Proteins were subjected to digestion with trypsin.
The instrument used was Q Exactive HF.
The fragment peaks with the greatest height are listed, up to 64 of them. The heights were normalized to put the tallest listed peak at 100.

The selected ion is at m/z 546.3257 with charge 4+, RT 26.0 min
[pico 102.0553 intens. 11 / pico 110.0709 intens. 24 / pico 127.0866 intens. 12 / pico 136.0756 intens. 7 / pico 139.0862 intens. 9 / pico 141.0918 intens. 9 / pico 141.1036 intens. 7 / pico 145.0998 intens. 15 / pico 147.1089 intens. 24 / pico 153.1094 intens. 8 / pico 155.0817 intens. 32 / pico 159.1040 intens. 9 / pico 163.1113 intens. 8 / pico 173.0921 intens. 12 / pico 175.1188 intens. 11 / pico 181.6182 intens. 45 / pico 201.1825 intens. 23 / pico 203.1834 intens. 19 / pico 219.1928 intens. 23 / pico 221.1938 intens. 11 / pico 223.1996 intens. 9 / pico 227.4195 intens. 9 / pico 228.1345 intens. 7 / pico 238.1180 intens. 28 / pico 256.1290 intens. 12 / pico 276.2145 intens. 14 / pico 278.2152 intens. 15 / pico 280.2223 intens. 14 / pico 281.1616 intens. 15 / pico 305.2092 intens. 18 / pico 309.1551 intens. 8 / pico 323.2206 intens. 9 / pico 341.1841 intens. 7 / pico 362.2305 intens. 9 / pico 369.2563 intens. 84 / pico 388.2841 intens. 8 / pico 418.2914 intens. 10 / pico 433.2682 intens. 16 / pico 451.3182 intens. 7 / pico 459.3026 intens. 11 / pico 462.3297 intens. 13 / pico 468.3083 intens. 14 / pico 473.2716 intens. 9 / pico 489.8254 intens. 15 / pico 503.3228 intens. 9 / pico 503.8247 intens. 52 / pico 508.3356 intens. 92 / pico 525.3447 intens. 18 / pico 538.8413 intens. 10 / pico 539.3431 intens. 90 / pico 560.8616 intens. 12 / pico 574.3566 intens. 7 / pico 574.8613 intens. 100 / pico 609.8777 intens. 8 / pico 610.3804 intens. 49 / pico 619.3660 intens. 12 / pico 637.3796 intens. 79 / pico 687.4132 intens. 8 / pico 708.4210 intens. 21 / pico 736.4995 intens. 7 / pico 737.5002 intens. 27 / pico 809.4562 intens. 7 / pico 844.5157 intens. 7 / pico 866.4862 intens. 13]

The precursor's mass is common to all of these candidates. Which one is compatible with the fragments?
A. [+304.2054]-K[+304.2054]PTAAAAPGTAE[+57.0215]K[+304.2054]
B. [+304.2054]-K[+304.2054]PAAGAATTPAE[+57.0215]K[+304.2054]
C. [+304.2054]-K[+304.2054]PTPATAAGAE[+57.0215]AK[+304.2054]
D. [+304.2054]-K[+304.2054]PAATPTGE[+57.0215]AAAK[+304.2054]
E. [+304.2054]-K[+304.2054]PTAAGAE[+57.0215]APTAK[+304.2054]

A, namely [+304.2054]-K[+304.2054]PTAAAAPGTAE[+57.0215]K[+304.2054]. b and y ions matched: 13 for A, 6 for B, 6 for C, 5 for D and 7 for E.

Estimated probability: 90%
Peak annotations: int PG-CO 127.0866, int PG 155.0817, int TA 173.0921, int PGT-H2O 238.1180, int PGT 256.1290, intact tag 305.2092, b1++ 369.2563, y1 451.3182, b3-H2O++ 459.3026, b3++ 468.3083, y6-H2O++ 473.2716, b4++ 503.8247, b5++ 539.3431, b6++ 574.8613, b7++ 610.3804, y2-H2O 619.3660, y2 637.3796, b9++ 687.4132, y3 708.4210, b1 737.5002, y4 809.4562, y5 866.4862